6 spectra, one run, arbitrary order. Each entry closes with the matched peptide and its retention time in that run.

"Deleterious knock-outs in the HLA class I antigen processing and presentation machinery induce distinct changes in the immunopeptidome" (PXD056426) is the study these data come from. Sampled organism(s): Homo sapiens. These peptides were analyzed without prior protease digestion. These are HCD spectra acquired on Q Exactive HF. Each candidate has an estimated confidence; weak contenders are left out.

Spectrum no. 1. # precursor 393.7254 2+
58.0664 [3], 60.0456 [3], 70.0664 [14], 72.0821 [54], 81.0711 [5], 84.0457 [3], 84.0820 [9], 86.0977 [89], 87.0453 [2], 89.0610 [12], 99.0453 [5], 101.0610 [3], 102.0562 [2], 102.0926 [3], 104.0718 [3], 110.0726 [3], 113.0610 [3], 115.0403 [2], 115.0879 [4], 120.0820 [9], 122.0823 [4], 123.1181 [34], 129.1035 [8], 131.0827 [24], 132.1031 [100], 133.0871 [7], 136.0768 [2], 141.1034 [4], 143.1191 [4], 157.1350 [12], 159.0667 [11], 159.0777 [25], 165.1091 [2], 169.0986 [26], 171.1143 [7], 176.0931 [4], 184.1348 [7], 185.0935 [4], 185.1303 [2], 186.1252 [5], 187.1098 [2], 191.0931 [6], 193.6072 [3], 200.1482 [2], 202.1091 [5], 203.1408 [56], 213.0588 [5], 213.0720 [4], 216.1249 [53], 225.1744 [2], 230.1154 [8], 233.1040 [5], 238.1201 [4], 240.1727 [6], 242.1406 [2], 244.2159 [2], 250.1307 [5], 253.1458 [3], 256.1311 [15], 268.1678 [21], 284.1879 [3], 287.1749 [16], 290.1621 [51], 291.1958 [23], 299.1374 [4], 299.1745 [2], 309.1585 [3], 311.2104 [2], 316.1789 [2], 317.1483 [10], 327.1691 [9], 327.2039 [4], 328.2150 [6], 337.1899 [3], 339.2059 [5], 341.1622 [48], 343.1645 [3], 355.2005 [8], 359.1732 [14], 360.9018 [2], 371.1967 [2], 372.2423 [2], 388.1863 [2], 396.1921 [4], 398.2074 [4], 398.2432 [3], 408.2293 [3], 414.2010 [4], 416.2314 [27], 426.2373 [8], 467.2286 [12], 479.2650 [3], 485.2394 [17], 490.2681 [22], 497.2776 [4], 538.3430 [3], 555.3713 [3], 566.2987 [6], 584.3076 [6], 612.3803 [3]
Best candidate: SAASPAVAL, probability 90%; else LGQDAVAI, probability 5%
Assignments, taking the likeliest candidate:
| m/z | ion |
|---|---|
| 60.0456 | a1 |
| 70.0664 | Imm-P |
| 72.0821 | Imm-V |
| 86.0977 | Imm-L/I |
| 131.0827 | a2 |
| 132.1031 | y1 |
| 141.1034 | internal-PA-CO |
| 143.1191 | internal-AV-CO |
| 159.0777 | b2 |
| 169.0986 | internal-PA |
| 171.1143 | internal-AV |
| 185.0935 | internal-SP |
| 185.1303 | y2-H2O |
| 203.1408 | y2 |
| 230.1154 | b3 |
| 238.1201 | internal-ASP-H2O |
| 256.1311 | internal-ASP |
| 268.1678 | internal-PAV |
| 299.1374 | b4-H2O |
| 317.1483 | b4 |
| 327.1691 | internal-AASP |
| 339.2059 | internal-PAVA |
| 355.2005 | internal-SPAV |
| 396.1921 | b5-H2O |
| 414.2010 | b5 |
| 467.2286 | b6-H2O |
| 485.2394 | b6 |
| 566.2987 | b7-H2O |
| 584.3076 | b7 |
Elution time: 68.6 minutes

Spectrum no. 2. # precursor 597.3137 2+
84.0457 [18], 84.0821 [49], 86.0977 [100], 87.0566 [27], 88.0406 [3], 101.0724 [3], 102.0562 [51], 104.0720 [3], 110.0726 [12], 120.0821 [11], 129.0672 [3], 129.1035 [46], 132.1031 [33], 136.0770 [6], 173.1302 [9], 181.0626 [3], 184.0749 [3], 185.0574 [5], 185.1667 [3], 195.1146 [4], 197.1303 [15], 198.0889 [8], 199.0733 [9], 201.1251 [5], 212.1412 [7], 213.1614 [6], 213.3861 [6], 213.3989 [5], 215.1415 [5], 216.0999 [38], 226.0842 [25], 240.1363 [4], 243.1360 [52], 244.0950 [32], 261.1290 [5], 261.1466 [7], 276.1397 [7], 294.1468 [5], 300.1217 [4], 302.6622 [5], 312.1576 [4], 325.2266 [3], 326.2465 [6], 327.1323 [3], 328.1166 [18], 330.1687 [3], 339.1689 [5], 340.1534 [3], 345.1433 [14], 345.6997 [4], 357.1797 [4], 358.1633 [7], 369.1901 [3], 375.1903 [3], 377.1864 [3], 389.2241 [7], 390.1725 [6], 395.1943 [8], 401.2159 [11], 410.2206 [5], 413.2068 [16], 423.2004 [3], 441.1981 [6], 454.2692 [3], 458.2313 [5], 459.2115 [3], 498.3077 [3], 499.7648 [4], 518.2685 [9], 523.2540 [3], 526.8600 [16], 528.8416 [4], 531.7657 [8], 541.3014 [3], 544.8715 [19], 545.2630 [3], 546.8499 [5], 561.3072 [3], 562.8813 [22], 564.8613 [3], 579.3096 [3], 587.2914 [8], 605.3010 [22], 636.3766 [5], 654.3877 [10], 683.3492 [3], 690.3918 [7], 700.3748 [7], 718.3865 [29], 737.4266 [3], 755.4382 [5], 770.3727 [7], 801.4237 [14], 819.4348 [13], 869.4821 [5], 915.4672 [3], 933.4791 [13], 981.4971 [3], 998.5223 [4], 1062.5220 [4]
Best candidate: KM[Oxidation]LESITNEL, probability 99%
Assignments:
| m/z | ion |
|---|---|
| 84.0457 | Imm-E-H2O |
| 84.0821 | Imm-K-NH3 |
| 86.0977 | Imm-L/I |
| 87.0566 | Imm-N |
| 102.0562 | Imm-E |
| 132.1031 | y1 |
| 212.1412 | b2-CH4SO |
| 243.1360 | y2-H2O |
| 261.1466 | y2 |
| 276.1397 | b2 |
| 294.1468 | b5-H2O(2+) |
| 312.1576 | internal-LES-H2O |
| 325.2266 | b3-CH4SO |
| 327.1323 | internal-TNE-H2O |
| 330.1687 | internal-LES |
| 345.1433 | internal-TNE |
| 357.1797 | y3-H2O |
| 358.1633 | y3-NH3 |
| 375.1903 | y3 |
| 389.2241 | b3 |
| 390.1725 | internal-M[Oxidation]LE |
| 401.2159 | b7-H2O(2+) |
| 410.2206 | b7(2+) |
| 454.2692 | b4-CH4SO |
| 458.2313 | y4-H2O |
| 459.2115 | y4-NH3 |
| 518.2685 | b4 |
| 523.2540 | b9-NH3(2+) |
| 531.7657 | b9(2+) |
| 541.3014 | b5-CH4SO |
| 587.2914 | b5-H2O |
| 605.3010 | b5 |
| 654.3877 | b6-CH4SO |
| 690.3918 | a6 |
| 700.3748 | b6-H2O |
| 718.3865 | b6 |
| 755.4382 | b7-CH4SO |
| 801.4237 | b7-H2O |
| 819.4348 | b7 |
| 869.4821 | b8-CH4SO |
| 915.4672 | b8-H2O |
| 933.4791 | b8 |
| 998.5223 | b9-CH4SO |
| 1062.5220 | b9 |
Elution time: 67.6 minutes

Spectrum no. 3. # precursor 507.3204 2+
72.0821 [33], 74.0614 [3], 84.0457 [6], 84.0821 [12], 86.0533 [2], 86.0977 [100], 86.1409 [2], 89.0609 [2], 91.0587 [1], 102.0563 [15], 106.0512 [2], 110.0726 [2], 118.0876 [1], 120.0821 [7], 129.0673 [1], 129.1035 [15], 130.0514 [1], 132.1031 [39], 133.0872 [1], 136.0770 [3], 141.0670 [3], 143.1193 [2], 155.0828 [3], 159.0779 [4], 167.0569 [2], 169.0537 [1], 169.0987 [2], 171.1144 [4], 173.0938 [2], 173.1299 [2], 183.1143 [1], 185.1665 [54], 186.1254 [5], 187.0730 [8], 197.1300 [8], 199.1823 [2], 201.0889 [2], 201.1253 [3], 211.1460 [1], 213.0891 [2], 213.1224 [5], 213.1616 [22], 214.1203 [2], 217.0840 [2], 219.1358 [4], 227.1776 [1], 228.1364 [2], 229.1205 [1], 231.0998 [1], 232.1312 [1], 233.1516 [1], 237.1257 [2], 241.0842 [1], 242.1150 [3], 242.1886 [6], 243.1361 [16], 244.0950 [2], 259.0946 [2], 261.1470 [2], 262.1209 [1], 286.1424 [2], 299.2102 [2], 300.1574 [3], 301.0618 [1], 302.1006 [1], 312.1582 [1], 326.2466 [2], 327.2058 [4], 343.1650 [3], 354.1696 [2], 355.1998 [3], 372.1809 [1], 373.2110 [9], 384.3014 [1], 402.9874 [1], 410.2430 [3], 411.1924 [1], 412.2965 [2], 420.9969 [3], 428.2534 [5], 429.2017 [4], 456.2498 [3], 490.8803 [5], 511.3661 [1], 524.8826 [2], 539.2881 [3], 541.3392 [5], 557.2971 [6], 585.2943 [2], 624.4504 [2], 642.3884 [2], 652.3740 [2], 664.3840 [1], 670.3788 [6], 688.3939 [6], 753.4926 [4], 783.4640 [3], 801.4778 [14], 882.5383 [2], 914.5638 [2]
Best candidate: VIIKGLEEI, probability 99%
Assignments:
| m/z | ion |
|---|---|
| 72.0821 | Imm-V |
| 84.0457 | Imm-E-H2O |
| 84.0821 | Imm-K-NH3 |
| 86.0977 | Imm-L/I |
| 102.0563 | Imm-E |
| 132.1031 | y1 |
| 143.1193 | internal-GL-CO |
| 171.1144 | internal-GL |
| 185.1665 | a2 |
| 186.1254 | internal-KG |
| 199.1823 | internal-II-CO |
| 213.1616 | b2 |
| 227.1776 | internal-II |
| 231.0998 | internal-EE-CO |
| 241.0842 | internal-EE-H2O |
| 242.1886 | internal-IK |
| 243.1361 | y2-H2O |
| 259.0946 | internal-EE |
| 261.1470 | y2 |
| 299.2102 | internal-IKG |
| 300.1574 | internal-GLE |
| 326.2466 | b3 |
| 372.1809 | y3-H2O |
| 412.2965 | internal-IIKG |
| 428.2534 | internal-KGLE |
| 429.2017 | internal-GLEE |
| 511.3661 | b5 |
| 624.4504 | b6 |
| 670.3788 | y6-H2O |
| 688.3939 | y6 |
| 753.4926 | b7 |
| 783.4640 | y7-H2O |
| 801.4778 | y7 |
| 882.5383 | b8 |
| 914.5638 | y8 |
Elution time: 84.5 minutes

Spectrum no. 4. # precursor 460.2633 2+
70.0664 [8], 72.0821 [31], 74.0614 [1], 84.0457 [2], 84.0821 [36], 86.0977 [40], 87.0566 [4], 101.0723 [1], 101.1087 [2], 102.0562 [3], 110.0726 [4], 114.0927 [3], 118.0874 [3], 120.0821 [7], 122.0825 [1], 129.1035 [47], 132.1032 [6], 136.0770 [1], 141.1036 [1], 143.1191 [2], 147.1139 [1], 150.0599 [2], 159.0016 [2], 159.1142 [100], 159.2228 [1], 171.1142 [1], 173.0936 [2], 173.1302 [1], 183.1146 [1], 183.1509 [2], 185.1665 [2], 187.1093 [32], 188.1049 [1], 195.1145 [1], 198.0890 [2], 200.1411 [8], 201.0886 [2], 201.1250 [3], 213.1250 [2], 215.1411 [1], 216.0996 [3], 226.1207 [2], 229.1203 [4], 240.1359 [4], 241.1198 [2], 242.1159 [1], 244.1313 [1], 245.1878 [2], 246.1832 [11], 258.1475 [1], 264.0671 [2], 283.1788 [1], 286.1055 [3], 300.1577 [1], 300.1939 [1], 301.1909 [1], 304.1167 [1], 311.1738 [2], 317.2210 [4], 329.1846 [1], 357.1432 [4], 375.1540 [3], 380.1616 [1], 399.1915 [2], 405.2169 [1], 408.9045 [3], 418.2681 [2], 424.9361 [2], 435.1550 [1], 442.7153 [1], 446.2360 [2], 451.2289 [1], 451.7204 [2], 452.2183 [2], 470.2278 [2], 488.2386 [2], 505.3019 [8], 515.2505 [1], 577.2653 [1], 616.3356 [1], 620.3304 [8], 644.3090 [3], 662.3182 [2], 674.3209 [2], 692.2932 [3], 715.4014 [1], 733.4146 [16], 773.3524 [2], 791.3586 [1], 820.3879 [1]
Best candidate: SVLDSTAKV, probability 95%
Assignments:
| m/z | ion |
|---|---|
| 72.0821 | Imm-V |
| 74.0614 | Imm-T |
| 84.0821 | Imm-K-NH3 |
| 86.0977 | Imm-L/I |
| 101.1087 | Imm-K |
| 118.0874 | y1 |
| 159.1142 | a2 |
| 173.0936 | internal-TA |
| 187.1093 | b2 |
| 200.1411 | internal-AK |
| 201.1250 | y4-NH3(2+) |
| 229.1203 | internal-LD |
| 246.1832 | y2 |
| 283.1788 | internal-TAK-H2O |
| 286.1055 | internal-DST-H2O |
| 300.1939 | b3 |
| 301.1909 | internal-TAK |
| 304.1167 | internal-DST |
| 317.2210 | y3 |
| 375.1540 | internal-DSTA |
| 418.2681 | y4 |
| 505.3019 | y5 |
| 620.3304 | y6 |
| 715.4014 | y7-H2O |
| 733.4146 | y7 |
Elution time: 52.4 minutes

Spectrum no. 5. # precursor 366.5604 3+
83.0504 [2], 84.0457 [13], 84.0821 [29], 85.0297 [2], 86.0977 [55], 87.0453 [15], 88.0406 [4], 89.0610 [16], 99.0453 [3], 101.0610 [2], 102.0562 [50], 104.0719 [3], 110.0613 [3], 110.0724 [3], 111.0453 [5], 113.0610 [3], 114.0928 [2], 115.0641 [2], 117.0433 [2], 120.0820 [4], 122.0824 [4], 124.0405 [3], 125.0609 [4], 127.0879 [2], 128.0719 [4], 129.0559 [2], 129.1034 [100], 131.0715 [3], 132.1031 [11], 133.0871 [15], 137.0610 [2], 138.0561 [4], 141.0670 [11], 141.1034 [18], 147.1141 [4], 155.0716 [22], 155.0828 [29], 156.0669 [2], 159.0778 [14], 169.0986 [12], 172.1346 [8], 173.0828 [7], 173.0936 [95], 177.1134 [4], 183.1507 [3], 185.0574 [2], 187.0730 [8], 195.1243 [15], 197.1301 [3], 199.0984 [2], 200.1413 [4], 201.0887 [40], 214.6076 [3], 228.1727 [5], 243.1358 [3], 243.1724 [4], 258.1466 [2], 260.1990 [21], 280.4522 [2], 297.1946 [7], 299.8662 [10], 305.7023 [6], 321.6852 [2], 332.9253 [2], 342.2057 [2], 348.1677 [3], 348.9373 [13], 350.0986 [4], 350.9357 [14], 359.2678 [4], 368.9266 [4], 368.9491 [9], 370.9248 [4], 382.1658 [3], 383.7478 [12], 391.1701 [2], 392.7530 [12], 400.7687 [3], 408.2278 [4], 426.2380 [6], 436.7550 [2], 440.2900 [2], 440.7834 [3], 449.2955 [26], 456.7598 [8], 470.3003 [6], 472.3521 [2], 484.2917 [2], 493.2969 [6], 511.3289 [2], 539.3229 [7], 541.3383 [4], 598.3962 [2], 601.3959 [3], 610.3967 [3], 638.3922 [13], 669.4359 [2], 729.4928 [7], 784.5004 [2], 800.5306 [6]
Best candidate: AEPAKELVKL, probability 99%
Assignments:
| m/z | ion |
|---|---|
| 84.0457 | Imm-E-H2O |
| 84.0821 | Imm-K-NH3 |
| 86.0977 | Imm-L/I |
| 102.0562 | Imm-E |
| 114.0928 | y1-H2O |
| 132.1031 | y1 |
| 173.0936 | a2 |
| 201.0887 | b2 |
| 243.1724 | y2-NH3 |
| 260.1990 | y2 |
| 297.1946 | internal-PAK |
| 299.8662 | y8(3+) |
| 342.2057 | internal-ELV |
| 359.2678 | y3 |
| 400.7687 | y7(2+) |
| 426.2380 | internal-EPAK |
| 440.2900 | y8-H2O(2+) |
| 440.7834 | y8-NH3(2+) |
| 449.2955 | y8(2+) |
| 470.3003 | internal-KELV |
| 472.3521 | y4 |
| 539.3229 | internal-PAKEL |
| 601.3959 | y5 |
| 638.3922 | internal-PAKELV |
| 729.4928 | y6 |
| 800.5306 | y7 |
Elution time: 57.6 minutes

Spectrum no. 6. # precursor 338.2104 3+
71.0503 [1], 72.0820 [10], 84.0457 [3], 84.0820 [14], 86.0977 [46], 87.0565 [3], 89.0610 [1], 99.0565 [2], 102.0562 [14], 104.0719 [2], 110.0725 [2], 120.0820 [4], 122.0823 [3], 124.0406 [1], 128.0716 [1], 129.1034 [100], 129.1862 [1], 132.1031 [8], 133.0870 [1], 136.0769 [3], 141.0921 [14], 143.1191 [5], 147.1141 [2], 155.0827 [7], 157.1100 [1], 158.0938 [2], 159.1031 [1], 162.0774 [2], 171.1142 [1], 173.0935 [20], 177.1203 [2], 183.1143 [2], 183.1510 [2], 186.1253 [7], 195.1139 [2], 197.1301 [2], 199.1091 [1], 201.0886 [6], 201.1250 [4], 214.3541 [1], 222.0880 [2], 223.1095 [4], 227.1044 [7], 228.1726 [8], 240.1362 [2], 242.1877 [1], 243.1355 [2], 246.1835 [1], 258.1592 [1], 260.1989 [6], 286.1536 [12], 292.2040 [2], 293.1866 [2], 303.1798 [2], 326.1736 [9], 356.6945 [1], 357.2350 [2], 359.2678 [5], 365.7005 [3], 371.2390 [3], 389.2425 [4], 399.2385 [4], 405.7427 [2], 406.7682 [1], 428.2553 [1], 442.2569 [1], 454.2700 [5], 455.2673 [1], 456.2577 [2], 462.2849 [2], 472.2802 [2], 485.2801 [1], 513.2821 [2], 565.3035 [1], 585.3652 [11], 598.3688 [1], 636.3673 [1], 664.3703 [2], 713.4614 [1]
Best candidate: AEVKPEVKI, probability 99%
Assignments:
| m/z | ion |
|---|---|
| 72.0820 | Imm-V |
| 84.0457 | Imm-E-H2O |
| 84.0820 | Imm-K-NH3 |
| 86.0977 | Imm-L/I |
| 102.0562 | Imm-E |
| 132.1031 | y1 |
| 173.0935 | a2 |
| 201.0886 | b2 |
| 242.1877 | y2-H2O |
| 260.1989 | y2 |
| 293.1866 | y5(2+) |
| 326.1736 | internal-PEV |
| 357.2350 | y6(2+) |
| 359.2678 | y3 |
| 406.7682 | y7(2+) |
| 428.2553 | b4 |
| 454.2700 | internal-EVKP |
| 455.2673 | internal-EVKP isotope |
| 462.2849 | y8-H2O(2+) |
| 585.3652 | y5 |
| 713.4614 | y6 |
Elution time: 48.5 minutes